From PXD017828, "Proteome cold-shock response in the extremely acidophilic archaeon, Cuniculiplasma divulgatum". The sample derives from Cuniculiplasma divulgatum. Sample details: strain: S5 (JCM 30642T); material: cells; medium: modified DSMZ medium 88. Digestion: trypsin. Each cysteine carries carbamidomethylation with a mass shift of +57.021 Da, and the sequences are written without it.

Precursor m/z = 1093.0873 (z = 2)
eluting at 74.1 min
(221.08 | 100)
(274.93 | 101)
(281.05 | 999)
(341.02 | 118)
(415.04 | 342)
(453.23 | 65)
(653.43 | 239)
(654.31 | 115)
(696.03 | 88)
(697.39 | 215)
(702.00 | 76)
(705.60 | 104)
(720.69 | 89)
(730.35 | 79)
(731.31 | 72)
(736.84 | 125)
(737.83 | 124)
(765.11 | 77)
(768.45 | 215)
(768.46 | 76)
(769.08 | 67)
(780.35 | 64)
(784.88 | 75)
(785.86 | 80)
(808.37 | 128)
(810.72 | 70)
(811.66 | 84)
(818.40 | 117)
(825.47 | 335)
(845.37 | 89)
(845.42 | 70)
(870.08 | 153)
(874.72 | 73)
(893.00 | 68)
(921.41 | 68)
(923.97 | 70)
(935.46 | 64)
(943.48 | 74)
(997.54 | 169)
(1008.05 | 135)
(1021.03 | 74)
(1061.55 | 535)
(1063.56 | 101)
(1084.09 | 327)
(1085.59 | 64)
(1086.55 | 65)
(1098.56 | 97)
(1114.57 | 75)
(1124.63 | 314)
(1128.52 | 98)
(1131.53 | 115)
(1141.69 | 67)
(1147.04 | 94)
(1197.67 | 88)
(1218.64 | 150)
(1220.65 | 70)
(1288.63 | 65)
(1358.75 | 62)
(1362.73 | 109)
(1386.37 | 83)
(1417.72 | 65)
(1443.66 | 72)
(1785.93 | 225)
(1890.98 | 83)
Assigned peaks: [(1061.55, "y_9"), (1417.72, "y_13"), (653.43, "b_6"), (768.45, "b_7"), (825.47, "b_8"), (1124.63, "b_11"), (1084.09, "parent-18^2")]
Ranking:
* IILELAN[+0.9840]GPTTPEADEILFK | unlikely